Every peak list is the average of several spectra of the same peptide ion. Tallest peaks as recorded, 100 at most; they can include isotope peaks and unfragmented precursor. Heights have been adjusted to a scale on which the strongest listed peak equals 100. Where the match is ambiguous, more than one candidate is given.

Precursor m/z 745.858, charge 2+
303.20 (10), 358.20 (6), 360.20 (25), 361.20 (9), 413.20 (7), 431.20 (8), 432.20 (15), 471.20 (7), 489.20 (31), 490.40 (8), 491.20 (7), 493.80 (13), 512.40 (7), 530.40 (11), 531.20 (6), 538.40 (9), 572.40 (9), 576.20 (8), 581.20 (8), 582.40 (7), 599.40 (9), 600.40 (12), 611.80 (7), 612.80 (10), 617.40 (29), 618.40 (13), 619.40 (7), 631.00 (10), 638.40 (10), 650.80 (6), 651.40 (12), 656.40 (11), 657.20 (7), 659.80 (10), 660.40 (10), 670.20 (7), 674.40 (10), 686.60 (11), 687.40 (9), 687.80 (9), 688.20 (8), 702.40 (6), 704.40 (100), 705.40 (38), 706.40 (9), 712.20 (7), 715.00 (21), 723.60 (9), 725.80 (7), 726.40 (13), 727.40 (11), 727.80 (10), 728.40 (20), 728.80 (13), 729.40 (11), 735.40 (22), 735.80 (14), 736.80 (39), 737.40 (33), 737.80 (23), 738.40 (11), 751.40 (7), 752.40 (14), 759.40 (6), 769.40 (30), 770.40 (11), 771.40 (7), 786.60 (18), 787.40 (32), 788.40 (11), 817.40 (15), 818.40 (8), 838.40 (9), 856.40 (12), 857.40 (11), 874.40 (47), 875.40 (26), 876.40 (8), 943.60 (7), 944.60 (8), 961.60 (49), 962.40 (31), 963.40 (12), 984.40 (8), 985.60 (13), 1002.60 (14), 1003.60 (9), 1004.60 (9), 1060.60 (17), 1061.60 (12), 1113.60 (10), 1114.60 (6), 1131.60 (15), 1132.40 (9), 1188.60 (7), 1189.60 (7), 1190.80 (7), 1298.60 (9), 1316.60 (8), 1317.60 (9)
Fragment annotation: y6 = 704.40, y9 = 961.60, y8 = 874.40, parent-H2O++ = 736.80, y6 iso1 = 705.40, b8 = 787.40, y9 iso1 = 962.40, y4 = 489.20, b8-H2O = 769.40, y5 or b6 = 617.40, y8 iso1 = 875.40, y3 = 360.20, y10 = 1060.60, y7 = 817.40, b11 = 1131.60, b10 = 1002.60, b10-NH3 = 985.60, b9-H2O or y8-H2O = 856.40, y10 iso1 = 1061.60, b5 = 530.40, b8-H2O iso1 = 770.40, b7-H2O = 656.40, b8 iso1 = 788.40, b11-H2O = 1113.60, y2 = 303.20, b7 = 674.40, b11 iso1 = 1132.40, b6-H2O or y5-H2O = 599.40, y3 iso1 = 361.20, b13-H2O = 1298.60, b10 iso1 = 1003.60, y7 iso1 = 818.40, b4 = 431.20, b13 = 1316.60, y4 iso1 = 490.40, b5-H2O = 512.40, b4-H2O = 413.20, b12 = 1188.60, y9-H2O = 943.60, y4-H2O = 471.20, a8 = 759.40
Possible peptides:
1. TAEEVSGLSQEGQR (confident, 99%)
Mods: none | Elemental formula: C59H99N19O26 | Intensity explained: 55% | Bond coverage: 9 of 13 | Order taken from the database: T1-E4, S9-Q10

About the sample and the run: Species sampled: Danio rerio. Fragmentation by CID. Fragment tolerance: 0.5 m/z.